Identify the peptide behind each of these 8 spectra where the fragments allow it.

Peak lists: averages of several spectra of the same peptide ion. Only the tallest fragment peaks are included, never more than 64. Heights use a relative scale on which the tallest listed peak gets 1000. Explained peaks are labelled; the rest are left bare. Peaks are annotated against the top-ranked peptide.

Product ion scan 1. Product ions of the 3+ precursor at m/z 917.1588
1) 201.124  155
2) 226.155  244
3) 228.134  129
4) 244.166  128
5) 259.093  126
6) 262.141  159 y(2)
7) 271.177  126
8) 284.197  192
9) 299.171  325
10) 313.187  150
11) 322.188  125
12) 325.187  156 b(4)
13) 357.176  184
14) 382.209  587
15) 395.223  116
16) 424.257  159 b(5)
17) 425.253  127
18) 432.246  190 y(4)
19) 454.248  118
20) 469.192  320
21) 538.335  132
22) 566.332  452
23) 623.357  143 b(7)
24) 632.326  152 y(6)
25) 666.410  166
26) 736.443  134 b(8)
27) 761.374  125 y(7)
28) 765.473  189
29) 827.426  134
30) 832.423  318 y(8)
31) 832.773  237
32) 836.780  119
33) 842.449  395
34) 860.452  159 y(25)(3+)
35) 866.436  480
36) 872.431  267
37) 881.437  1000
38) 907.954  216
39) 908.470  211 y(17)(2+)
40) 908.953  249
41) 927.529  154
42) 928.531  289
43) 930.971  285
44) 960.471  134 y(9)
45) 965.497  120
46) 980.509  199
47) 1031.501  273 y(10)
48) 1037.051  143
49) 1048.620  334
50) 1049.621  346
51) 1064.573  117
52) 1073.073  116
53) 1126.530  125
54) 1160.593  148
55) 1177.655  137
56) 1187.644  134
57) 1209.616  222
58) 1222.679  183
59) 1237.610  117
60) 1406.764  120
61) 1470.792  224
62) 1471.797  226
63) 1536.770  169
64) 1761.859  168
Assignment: VAPGVQALVVPGS[Hex]GPVKAQAEAEGLDK 0.90
Protein: 3-isopropylmalate dehydratase large subunit (leuC, P0A6A6)

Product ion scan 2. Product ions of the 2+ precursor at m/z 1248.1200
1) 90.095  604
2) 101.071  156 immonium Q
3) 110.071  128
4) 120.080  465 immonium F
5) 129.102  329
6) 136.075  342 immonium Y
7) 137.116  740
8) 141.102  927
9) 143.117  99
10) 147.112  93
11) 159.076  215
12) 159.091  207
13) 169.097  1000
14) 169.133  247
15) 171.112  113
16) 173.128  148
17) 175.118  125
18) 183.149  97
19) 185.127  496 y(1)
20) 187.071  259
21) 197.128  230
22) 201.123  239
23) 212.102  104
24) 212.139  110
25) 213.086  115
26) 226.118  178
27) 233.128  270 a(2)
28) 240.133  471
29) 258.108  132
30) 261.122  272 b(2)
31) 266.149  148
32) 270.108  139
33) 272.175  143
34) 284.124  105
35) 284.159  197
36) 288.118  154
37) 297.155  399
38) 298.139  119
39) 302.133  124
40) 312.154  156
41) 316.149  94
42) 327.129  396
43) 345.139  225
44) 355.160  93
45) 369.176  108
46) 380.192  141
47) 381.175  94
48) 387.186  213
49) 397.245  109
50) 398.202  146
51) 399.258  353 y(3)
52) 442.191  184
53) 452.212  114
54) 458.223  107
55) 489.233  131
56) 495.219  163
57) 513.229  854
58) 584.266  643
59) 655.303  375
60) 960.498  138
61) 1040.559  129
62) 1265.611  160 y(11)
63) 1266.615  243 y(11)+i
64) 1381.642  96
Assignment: PYLETGDIIIDGGNTFFQDTIR[Label:13C(6)15N(4)] 0.60; alternatively other 0.40

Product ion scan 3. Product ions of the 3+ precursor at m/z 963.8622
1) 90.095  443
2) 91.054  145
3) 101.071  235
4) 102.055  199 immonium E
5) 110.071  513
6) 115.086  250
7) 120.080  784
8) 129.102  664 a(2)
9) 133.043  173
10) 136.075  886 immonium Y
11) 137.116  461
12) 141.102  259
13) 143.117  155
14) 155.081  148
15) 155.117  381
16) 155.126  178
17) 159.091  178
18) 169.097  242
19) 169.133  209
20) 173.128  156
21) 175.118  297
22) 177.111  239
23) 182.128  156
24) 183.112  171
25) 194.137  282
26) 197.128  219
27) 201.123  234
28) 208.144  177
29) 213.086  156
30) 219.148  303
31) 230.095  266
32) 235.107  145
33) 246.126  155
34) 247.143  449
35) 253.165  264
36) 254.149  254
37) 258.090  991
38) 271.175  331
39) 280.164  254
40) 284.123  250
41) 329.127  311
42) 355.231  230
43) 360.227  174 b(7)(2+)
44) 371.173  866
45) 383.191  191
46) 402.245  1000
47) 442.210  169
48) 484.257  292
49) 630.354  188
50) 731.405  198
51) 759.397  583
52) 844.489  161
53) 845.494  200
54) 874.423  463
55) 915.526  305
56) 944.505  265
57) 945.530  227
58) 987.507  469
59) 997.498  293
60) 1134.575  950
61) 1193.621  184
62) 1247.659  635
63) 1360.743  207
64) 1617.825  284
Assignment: GVLK[Crotonyl]PGVELVEPTSGNTGIALAYVAAAR[Crotonyl] 0.60; alternatively other 0.40

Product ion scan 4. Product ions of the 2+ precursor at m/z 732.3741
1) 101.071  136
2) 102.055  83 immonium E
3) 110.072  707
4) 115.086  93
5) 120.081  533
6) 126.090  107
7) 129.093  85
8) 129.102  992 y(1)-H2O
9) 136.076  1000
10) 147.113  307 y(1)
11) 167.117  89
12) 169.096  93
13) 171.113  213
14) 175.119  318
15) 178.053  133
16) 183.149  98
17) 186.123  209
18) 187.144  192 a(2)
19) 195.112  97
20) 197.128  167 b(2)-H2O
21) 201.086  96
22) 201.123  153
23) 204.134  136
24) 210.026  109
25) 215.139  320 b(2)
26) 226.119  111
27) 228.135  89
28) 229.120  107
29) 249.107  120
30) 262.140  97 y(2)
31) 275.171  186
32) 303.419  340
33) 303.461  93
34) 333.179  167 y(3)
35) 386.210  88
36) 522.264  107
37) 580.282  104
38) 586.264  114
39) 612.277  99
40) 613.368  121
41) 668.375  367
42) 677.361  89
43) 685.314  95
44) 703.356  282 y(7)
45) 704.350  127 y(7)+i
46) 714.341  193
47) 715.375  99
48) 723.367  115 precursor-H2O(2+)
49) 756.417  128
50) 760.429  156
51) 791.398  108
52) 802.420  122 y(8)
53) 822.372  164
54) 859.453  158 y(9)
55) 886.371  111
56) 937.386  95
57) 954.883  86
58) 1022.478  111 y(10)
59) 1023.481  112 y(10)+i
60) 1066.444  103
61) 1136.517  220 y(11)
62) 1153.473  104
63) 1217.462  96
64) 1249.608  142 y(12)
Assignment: ITLNM[Dioxidation]GVGEAIADK 0.99
Protein: Large ribosomal subunit protein uL5 (rplE, P62399)

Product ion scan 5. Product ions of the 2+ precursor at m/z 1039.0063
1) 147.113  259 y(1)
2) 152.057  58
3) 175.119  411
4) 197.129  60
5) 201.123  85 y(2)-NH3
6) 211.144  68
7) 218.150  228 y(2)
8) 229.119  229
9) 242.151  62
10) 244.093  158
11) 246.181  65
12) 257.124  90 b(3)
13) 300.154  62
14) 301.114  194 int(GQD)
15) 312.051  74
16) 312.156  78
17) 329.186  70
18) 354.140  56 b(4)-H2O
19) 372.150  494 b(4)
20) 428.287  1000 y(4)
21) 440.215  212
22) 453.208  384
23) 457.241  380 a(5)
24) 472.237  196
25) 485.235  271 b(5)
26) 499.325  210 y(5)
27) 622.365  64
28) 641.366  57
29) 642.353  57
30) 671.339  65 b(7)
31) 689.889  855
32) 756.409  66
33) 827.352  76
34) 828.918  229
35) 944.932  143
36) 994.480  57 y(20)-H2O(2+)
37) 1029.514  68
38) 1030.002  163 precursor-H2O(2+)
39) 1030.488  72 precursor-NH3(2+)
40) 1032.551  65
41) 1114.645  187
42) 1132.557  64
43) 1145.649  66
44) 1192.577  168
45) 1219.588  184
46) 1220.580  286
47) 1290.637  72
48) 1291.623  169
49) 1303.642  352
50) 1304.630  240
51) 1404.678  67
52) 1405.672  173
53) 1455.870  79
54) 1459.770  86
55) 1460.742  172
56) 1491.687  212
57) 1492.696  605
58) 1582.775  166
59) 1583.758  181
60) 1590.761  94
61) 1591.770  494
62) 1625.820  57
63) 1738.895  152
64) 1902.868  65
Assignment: AGQDIVSNASCTTNCLAPLAK 0.90
Protein: Glyceraldehyde-3-phosphate dehydrogenase A (gapA, P0A9B2)

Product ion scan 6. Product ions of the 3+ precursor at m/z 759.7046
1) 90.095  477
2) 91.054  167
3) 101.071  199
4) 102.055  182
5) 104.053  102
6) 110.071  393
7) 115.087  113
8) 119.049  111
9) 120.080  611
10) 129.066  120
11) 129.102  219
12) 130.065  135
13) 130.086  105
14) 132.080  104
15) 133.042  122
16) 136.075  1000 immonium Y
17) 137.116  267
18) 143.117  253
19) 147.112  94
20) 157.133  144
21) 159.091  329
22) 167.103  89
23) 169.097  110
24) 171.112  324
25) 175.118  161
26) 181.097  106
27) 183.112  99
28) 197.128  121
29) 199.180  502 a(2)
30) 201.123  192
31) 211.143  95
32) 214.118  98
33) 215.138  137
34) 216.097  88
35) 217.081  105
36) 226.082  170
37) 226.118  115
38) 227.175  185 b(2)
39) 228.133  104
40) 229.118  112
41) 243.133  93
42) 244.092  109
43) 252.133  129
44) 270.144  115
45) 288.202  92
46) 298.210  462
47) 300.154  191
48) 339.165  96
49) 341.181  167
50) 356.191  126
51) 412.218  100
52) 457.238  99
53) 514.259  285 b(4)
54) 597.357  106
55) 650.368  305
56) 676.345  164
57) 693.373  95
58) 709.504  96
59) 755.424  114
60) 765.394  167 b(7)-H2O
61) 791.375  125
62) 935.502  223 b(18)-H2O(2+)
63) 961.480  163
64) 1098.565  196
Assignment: IINE[Carboxy]PTAAALAYGLDK[Carboxy]GTGNR[Carboxy] 0.60; alternatively other 0.40

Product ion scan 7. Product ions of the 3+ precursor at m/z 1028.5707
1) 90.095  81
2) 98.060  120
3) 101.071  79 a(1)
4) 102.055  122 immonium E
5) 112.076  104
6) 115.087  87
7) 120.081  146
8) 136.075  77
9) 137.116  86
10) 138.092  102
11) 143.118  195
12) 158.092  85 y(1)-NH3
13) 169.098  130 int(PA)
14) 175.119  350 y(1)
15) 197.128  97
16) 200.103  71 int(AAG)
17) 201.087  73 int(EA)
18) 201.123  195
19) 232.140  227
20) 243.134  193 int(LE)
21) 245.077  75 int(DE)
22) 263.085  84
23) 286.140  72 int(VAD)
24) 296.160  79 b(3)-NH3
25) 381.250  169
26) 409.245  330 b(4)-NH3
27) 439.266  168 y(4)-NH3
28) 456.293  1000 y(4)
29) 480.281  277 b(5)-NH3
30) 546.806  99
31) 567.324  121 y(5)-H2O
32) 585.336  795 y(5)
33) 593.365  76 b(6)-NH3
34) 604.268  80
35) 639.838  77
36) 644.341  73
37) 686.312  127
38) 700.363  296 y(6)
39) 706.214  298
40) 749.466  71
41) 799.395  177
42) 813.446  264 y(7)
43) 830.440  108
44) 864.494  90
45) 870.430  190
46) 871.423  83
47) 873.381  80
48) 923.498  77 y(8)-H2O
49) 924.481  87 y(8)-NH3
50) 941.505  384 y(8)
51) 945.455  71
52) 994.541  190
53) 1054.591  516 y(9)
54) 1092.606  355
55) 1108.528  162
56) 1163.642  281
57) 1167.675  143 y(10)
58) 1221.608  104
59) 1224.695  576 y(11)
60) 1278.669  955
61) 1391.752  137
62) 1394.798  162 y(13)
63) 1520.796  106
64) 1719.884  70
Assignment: QIALALR[Label:13C(6)15N(4)]DEVADLEAAGIGIIQIDEPALR 0.90
Protein: 5-methyltetrahydropteroyltriglutamate--homocysteine methyltransferase (metE, P25665)

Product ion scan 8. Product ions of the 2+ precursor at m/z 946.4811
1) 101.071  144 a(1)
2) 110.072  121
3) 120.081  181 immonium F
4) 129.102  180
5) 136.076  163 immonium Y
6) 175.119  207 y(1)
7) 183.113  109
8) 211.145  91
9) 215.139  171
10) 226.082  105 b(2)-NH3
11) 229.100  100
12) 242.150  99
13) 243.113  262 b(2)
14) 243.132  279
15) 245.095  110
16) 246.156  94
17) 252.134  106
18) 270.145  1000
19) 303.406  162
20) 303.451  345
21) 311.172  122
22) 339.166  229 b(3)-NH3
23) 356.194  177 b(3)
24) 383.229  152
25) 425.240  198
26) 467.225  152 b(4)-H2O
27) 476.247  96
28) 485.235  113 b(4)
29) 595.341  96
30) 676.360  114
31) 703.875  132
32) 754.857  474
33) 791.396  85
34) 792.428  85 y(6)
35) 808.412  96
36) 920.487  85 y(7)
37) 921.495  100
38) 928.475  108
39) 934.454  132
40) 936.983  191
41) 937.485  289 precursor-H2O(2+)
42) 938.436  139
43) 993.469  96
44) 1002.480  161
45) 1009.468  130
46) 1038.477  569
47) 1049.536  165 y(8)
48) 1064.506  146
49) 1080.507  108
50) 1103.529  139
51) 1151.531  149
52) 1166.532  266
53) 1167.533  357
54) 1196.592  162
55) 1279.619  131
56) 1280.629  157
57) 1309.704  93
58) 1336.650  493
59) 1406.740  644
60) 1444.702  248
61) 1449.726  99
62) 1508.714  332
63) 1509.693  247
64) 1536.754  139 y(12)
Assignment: QNLEPLF[Deamidated]EQYINNLR 0.99

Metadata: Sample: Escherichia coli. Fragmented using HCD.